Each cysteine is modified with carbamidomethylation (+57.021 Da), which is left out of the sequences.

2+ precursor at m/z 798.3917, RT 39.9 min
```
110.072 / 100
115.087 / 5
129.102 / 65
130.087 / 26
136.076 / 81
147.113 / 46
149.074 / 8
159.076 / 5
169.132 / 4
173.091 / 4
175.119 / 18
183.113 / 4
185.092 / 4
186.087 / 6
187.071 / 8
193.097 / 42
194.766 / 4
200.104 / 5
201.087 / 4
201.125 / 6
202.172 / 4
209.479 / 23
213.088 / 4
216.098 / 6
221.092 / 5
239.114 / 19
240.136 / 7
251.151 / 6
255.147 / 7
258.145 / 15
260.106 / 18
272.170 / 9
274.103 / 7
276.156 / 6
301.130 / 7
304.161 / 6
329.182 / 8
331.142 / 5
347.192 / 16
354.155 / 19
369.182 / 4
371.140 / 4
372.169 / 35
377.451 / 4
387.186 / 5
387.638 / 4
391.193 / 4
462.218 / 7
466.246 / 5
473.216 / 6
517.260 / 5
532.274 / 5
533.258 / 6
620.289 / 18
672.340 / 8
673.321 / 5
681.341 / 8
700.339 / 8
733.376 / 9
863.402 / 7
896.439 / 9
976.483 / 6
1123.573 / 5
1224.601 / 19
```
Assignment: AYHTNLYLSADAEK
Certainty: 99%
Chemical formula: C71H106N18O24
Calculated mass: 1594.7627 Da
Matched intensity: 74%
Backbone bonds with an ion: 11 of 13
Peak assignments: 110.072 is imm. H; 129.102 is y1-H2O; 130.087 is y1-NH3; 136.076 is imm. Y; 147.113 is y1; 159.076 is int. SA; 173.091 is int. AE-CO; 183.113 is int. LS-H2O; 187.071 is int. AD; 201.087 is int. AE; 201.125 is int. LS; 216.098 is int. TN; 239.114 is int. HT; 258.145 is y2-H2O; 274.103 is int. SAD; 276.156 is y2; 301.130 is int. YH; 329.182 is y3-H2O; 347.192 is y3; 354.155 is b3-H2O; 372.169 is b3; 387.186 is int. LSAD; 462.218 is y4; 466.246 is int. HTNL; 473.216 is b4; 532.274 is b9++; 533.258 is y5; 620.289 is y6; 672.340 is y12-H2O++; 681.341 is y12++; 700.339 is b6; 733.376 is y7; 863.402 is b7; 896.439 is y8; 976.483 is b8; 1123.573 is y10; 1224.601 is y11

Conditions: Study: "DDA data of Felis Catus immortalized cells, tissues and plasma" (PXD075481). The sample is from Felis catus. Sample details: material: brain tissue; health: healthy. Enzyme: trypsin. The instrument in this experiment was Q Exactive HF; ions were fragmented by HCD.